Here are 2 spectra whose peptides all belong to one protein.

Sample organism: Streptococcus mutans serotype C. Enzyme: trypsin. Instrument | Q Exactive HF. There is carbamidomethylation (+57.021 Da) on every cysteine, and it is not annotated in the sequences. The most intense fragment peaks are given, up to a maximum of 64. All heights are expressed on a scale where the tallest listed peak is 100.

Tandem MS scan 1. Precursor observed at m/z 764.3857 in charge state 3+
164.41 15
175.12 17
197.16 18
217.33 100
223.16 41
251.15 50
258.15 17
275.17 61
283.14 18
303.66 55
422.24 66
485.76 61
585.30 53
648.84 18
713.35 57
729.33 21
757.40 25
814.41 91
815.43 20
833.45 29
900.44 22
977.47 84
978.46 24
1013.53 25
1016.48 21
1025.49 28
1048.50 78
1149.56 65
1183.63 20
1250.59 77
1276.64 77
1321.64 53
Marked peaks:
ion	m/z
y(3)	275.17
y(4)	422.24
y(5)	585.30
y(7)	713.35
y(8)	814.41
y(9)	977.47
y(10)	1048.50
y(11)	1149.56
y(12)	1250.59
y(13)	1321.64
y(20)^2	1025.49
b(8)	833.45
b(9)^2	485.76
y(3)-NH3	258.15
y(20)-H2O^2	1016.48
b(8)-H2O	815.43
b(13)-H2O^2	648.84
Putative peptide: KLFSVNSGHATTAYTGAYFGAK (confidence 0.99)

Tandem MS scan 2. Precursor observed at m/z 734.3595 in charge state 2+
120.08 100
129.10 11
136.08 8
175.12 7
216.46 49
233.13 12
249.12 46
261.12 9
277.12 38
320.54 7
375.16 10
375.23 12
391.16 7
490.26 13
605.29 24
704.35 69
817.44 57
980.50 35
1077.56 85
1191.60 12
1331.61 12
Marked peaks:
ion	m/z
y(1)	175.12
y(3)	375.23
y(4)	490.26
y(5)	605.29
y(6)	704.35
y(7)	817.44
y(8)	980.50
y(9)	1077.56
y(10)	1191.60
b(2)	277.12
b(3)	391.16
a(2)	249.12
int PY-CO	233.13
int PY	261.12
int NPY	375.16
imm(F)	120.08
imm(Y)	136.08
Putative peptide: FENPYIVDDVTR (confidence 0.99)

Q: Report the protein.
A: Mannitol-1-phosphate 5-dehydrogenase (mtlD, Q02418).

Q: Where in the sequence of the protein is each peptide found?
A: KLFSVNSGHATTAYTGAYFGAK (213-234), FENPYIVDDVTR (282-293).

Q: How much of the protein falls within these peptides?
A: Residues covered: 34; residues in the protein: 382; coverage: 9%.